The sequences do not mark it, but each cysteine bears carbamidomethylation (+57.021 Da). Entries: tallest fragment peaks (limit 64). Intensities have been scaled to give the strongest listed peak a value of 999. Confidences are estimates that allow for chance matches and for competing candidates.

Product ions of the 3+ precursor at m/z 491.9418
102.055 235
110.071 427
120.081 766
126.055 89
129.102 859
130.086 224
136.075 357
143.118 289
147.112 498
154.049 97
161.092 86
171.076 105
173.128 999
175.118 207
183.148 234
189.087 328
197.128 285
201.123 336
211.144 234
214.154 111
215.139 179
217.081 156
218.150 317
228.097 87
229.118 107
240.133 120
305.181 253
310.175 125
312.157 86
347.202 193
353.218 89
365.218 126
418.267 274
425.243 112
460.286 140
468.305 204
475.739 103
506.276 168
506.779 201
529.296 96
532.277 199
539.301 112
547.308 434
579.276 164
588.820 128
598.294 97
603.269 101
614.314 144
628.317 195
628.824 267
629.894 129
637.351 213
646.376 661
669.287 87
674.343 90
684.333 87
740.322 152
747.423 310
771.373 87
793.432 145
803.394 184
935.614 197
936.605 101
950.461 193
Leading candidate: LSPLLFGGEQERK
Certainty: fairly high
Also possible: -
Formula: C66H108N18O20; Calculated monoisotopic mass: 1472.7987 Da; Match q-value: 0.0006
Interpreted peaks: imm. E 102.06, imm. F 120.08, y1-H2O 129.10, y1-NH3 130.09, y1 147.11, a2 173.13, b2 201.12, y8++ 475.74, y9++ 532.28, y10++ 588.82, y11-NH3++ 628.82, y11++ 637.35, y7 803.39, y8 950.46
Likely also present: EKLENLTVELSAK [z=3] - y2 218.15, y3 305.18, y4 418.27, y5 547.31, b5 614.31, y6 646.38, y7 747.42

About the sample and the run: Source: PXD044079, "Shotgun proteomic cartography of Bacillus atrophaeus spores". Sampled organism(s): Bacillus atrophaeus ATCC 9372. Sample conditions: strain: ATCC 9372; material: spores; extract: SDS-PAGE single band, trypsin digest. The protease here was trypsin. The measurements were made on Q Exactive HF.